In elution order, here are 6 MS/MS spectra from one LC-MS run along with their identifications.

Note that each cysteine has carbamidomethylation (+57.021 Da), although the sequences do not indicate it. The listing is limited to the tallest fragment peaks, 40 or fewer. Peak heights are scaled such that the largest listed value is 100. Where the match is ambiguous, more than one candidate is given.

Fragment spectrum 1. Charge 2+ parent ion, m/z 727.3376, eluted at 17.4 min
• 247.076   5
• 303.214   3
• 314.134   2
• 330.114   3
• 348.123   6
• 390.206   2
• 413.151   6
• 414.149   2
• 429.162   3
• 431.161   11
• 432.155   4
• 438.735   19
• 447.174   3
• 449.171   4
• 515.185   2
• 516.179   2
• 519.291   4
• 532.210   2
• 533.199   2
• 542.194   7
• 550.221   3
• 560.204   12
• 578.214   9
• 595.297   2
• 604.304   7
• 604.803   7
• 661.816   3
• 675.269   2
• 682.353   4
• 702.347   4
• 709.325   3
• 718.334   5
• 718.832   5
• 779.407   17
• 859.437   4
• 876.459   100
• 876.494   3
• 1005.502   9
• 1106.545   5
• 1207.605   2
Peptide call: MDTTEPPYSEKR, probability 0.99
Monoisotopic mass: 1452.6555 Da; Precursor mass error: +3.5 ppm
Interpreted peaks: b2 247.08, y2 303.21, b3-H2O 330.11, b3 348.12, y6++ 390.21, b4-H2O 431.16, y7++ 438.74, internal-DTTE 447.17, b4 449.17, y4 519.29, a5 550.22, b5-H2O 560.20, b5 578.21, y10-H2O++ 595.30, y10++ 604.30, y10++ iso1 604.80, y11++ 661.82, b6 675.27, y5 682.35, internal-PPYSEK 702.35, prec-H2O++ 718.33, prec-H2O++ iso1 718.83, y6 779.41, y7-NH3 859.44, y7 876.46, y8 1005.50, y9 1106.55, y10 1207.61

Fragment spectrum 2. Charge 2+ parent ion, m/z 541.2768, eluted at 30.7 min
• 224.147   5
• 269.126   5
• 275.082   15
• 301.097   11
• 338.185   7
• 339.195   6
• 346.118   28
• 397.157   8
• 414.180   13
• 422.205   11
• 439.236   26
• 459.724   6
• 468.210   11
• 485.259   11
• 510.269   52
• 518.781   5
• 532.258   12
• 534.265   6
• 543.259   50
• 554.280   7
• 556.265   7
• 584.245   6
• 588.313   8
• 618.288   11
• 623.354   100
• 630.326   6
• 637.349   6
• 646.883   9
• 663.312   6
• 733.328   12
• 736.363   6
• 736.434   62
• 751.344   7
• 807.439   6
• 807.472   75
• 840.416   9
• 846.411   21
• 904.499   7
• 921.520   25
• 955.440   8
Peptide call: CNALIATYR, probability 0.99
Monoisotopic mass: 1080.5386 Da; Precursor mass error: +0.4 ppm
Interpreted peaks: b2 275.08, y2 338.19, b3 346.12, y3-NH3 422.21, y3 439.24, y4 510.27, b5-H2O 554.28, y5 623.35, y6 736.43, y7 807.47, y8-NH3 904.50, y8 921.52

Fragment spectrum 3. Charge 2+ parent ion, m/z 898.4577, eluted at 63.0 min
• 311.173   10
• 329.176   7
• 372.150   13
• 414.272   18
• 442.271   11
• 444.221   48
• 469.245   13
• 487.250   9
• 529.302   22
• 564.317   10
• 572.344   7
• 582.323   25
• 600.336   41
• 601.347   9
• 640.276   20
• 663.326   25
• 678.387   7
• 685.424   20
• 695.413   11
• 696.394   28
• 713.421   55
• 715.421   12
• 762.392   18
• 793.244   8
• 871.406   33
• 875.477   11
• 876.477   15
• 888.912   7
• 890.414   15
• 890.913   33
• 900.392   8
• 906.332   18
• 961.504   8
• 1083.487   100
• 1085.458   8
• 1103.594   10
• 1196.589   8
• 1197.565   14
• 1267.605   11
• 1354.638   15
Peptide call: LTNISALPDPCGLPGDR, probability 0.90
Monoisotopic mass: 1794.8934 Da; Precursor mass error: +4.1 ppm
Interpreted peaks: b3-H2O 311.17, b3 329.18, a4 414.27, b4 442.27, y4 444.22, b5 529.30, a6 572.34, b6-H2O 582.32, b6 600.34, internal-PDPCGL 640.28, a7 685.42, b7-H2O 695.41, b7-NH3 696.39, b7 713.42, y8 871.41, y10 1083.49, y11 1196.59, y12 1267.61, y13 1354.64

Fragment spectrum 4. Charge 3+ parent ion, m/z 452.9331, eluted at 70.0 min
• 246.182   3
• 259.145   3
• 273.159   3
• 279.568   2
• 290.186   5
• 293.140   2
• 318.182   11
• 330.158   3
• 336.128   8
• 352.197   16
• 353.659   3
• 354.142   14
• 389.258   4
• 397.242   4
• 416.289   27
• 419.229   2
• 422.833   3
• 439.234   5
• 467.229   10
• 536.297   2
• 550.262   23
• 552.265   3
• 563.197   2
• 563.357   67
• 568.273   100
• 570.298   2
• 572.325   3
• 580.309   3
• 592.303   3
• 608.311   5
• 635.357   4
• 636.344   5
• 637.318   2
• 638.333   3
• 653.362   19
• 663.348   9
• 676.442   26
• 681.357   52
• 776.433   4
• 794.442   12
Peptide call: TLHTDILFGLVK, probability 0.90; else TLHTDLLFGIVK, probability 0.10
Monoisotopic mass: 1355.7813 Da; Precursor mass error: -2.8 ppm
Interpreted peaks for the first candidate: y2 246.18, internal-LFG 318.18, b3 352.20, internal-HTD 354.14, y4 416.29, internal-LHTD 467.23, b5-H2O 550.26, y5 563.36, b5 568.27, a6 653.36, b6-H2O 663.35, y6 676.44, b6 681.36, b7-H2O 776.43, b7 794.44

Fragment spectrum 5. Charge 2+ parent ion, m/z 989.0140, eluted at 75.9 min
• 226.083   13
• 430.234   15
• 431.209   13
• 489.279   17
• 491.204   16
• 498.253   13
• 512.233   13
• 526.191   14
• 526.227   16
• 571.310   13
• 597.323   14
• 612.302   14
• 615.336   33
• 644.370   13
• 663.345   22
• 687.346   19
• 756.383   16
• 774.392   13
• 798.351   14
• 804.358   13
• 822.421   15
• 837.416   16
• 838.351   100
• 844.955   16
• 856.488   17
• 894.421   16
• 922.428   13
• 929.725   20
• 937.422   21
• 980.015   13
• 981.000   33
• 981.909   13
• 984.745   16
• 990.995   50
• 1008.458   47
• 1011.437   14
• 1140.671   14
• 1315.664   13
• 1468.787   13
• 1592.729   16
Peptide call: LTALTDIQIAVPEGCYGR, probability 0.90
Monoisotopic mass: 1976.0037 Da; Precursor mass error: +4.9 ppm
Interpreted peaks: b6-H2O 597.32, b6 615.34, y15-H2O++ 837.42, y7 838.35, y8 937.42, prec-H2O++ 980.02, y9 1008.46

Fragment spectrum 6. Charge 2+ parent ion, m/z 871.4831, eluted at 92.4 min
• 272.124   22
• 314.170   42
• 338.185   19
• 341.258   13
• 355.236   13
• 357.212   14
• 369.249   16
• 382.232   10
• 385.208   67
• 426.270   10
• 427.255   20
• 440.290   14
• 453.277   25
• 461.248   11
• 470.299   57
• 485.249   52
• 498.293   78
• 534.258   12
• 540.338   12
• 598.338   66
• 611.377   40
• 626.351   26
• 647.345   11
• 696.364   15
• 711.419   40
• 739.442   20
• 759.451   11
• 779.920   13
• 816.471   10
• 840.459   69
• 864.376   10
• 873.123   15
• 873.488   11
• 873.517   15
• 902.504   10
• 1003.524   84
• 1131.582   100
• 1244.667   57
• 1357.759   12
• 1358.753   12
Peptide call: IAEALLQYEILFYR, probability 0.99
Monoisotopic mass: 1740.9451 Da; Precursor mass error: +3.8 ppm
Interpreted peaks: internal-AEA 272.12, b3 314.17, y2 338.19, internal-LLQ 355.24, a4 357.21, b4 385.21, internal-ALLQ 426.27, internal-EALL 427.26, a5 470.30, y3 485.25, b5 498.29, internal-LQYE 534.26, y4 598.34, b6 611.38, y5 711.42, b7 739.44, y6 840.46, b8 902.50, y7 1003.52, y8 1131.58, y9 1244.67, y10 1357.76, y10 iso1 1358.75

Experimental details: The sample was taken from Adineta vaga. Recorded for this sample: material: whole animal soluble protein extract. Digestion was done with trypsin. Source instrument: timsTOF Pro.